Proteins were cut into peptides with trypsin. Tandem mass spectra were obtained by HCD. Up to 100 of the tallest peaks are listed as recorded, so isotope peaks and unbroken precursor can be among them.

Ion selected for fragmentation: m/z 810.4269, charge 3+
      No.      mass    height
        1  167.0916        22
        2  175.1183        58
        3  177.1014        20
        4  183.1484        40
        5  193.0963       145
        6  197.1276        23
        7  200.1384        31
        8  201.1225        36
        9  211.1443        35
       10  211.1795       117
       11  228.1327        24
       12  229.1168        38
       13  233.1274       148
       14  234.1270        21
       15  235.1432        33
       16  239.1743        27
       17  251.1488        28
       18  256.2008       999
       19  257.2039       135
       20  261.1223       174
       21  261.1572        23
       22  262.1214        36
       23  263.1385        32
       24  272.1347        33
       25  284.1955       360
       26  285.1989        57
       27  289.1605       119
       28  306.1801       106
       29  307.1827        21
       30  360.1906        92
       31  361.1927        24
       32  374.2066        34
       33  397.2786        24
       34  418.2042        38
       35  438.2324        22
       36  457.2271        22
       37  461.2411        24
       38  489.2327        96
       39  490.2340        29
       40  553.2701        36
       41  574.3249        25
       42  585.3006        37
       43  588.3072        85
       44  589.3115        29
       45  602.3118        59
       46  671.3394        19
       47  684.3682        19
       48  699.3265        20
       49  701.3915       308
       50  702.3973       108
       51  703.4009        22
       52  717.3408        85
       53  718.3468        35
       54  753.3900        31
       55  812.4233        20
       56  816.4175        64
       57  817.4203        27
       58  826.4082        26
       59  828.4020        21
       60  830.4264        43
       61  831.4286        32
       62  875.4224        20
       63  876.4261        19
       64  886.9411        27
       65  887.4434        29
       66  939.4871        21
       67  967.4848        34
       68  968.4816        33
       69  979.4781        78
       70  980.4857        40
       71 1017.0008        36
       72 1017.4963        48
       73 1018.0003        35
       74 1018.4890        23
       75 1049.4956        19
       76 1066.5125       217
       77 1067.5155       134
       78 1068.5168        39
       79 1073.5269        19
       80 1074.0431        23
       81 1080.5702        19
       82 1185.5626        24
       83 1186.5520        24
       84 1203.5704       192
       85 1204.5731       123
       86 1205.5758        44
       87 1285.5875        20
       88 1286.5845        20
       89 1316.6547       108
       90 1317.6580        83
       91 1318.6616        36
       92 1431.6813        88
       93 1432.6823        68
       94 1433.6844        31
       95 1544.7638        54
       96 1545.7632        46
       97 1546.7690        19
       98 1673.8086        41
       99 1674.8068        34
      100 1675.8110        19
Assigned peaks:
y(1) +R 175.1183
y(2) +N 289.1605
y(3) +E 418.2042
y(5) +GI 588.3072
y(6) +L 701.3915
y(7) +D 816.4175
y(8) +Y 979.4781
y(9) +S 1066.5125
y(10) +H 1203.5704
y(11) +L 1316.6547
y(12) +D 1431.6813
y(13) +L 1544.7638
y(14) +E 1673.8086
y(15)²⁺ +V 886.9411
y(17)²⁺ +PY 1017.0008
b(2) +(+57.02)-LI 284.1955
b(3) +L 397.2786
y(2)-NH3 272.1347
y(6)-NH3 684.3682
y(10)-H2O 1185.5626
y(14)-H2O²⁺ 828.4020
a(2) 256.2008
int(LP-CO) 183.1484
int(VE-CO) 201.1225
int(LP) 211.1443
int(VE) 229.1168
int(PY-CO) 233.1274
int(YV-CO) 235.1432
int(LH) 251.1488
int(PY) 261.1223
int(YV) 263.1385
int(PYV) 360.1906
int(LPY) 374.2066
int(VELD) 457.2271
int(PYVE) 489.2327
int(PYVEL) 602.3118
int(PYVELD) 717.3408
a(2) iso1 257.2039
b(2) iso1 285.1989
int(PYV) iso1 361.1927
int(PYVE) iso1 490.2340
y(5) iso1 589.3115
y(6) iso1 702.3973
y(6) iso2 703.4009
int(PYVELD) iso1 718.3468
y(7) iso1 817.4203
y(15)²⁺ iso1 887.4434
y(8) iso1 980.4857
y(17)²⁺ iso1 1017.4963
y(17)²⁺ iso2 1018.0003
y(9) iso1 1067.5155
y(9) iso2 1068.5168
y(10) iso1 1204.5731
y(10) iso2 1205.5758
y(11) iso1 1317.6580
y(11) iso2 1318.6616
y(12) iso1 1432.6823
y(12) iso2 1433.6844
y(13) iso1 1545.7632
y(13) iso2 1546.7690
y(14) iso1 1674.8068
y(14) iso2 1675.8110
Ranking:
#1 (+57.02)-LILPYVELDLHSYDLGIENR (confidence 0.70)